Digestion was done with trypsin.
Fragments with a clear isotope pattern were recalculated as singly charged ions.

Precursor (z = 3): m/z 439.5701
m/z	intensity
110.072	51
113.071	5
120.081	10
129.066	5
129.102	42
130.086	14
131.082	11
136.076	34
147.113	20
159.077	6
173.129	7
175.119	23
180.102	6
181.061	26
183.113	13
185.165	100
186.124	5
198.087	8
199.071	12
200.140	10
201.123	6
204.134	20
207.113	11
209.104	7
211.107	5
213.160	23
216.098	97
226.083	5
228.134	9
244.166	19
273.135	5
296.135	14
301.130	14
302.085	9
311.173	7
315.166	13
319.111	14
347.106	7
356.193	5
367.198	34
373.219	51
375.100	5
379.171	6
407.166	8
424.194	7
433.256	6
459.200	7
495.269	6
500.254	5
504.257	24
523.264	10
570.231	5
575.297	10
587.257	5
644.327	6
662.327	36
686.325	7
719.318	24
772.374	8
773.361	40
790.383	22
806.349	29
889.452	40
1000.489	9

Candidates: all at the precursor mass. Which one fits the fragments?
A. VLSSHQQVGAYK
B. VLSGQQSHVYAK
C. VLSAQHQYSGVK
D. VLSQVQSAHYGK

Candidate D. Ion matches (b and y): 3 for A, 2 for B, 2 for C and 9 for D.

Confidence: confident, 99%
Ion assignments:
* 110.072 = imm(H)
* 129.102 = y1-H2O+
* 130.086 = y1-NH3+
* 131.082 = internal SA-CO
* 136.076 = imm(Y)
* 147.113 = y1+
* 159.077 = internal SA
* 173.129 = internal LS-CO
* 183.113 = internal LS-H2O
* 185.165 = a2+
* 186.124 = y2-H2O+
* 198.087 = internal SQ-H2O
* 200.140 = internal QV-CO
* 201.123 = internal LS
* 204.134 = y2+
* 209.104 = internal AH
* 213.160 = b2+
* 216.098 = internal SQ
* 228.134 = internal QV
* 273.135 = internal HY-CO
* 296.135 = internal SAH
* 301.130 = internal HY
* 315.166 = internal SQV
* 356.193 = internal QVQ
* 367.198 = y3+
* 424.194 = internal QSAH
* 459.200 = internal SAHY
* 500.254 = y9-H2O++
* 504.257 = y4+
* 575.297 = y5+
* 662.327 = y6+
* 772.374 = y7-H2O+
* 773.361 = y7-NH3+
* 790.383 = y7+
* 889.452 = y8+
* 1000.489 = y9-NH3+